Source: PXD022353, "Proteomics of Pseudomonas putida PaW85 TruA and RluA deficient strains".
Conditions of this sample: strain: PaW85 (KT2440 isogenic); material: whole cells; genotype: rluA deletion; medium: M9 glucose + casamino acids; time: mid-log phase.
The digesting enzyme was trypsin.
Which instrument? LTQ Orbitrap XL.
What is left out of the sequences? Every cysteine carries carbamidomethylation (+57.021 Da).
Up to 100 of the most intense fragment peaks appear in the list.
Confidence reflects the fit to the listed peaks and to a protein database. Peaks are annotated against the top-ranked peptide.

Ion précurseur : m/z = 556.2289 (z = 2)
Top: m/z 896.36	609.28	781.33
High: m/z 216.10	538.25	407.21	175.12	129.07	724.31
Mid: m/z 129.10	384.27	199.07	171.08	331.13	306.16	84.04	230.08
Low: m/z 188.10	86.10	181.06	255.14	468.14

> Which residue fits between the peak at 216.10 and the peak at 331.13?
Gap 115.03: aspartate (D), residue mass 115.03.

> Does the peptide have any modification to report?
No, nothing to report.

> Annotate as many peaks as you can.
175.12 is y1 +R; 306.16 is y2 +M; 407.21 is y3 +T; 538.25 is y4 +M; 609.28 is y5 +A; 724.31 is y6 +D; 781.33 is y7 +G; 896.36 is y8 +D; 216.10 is b2 +TN; 331.13 is b3 +D; 199.07 is b2-NH3; 188.10 is a2; 230.08 is internal-ND

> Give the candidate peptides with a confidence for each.
TNDGDAMTMR, confident

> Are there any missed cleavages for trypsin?
Count: 0.

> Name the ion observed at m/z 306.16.
The annotation at m/z 306.16 is y2, which stands for the last 2 residues (MR), charge 1+.

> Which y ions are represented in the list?
y1, y2, y3, y4, y5, y6, y7 and y8.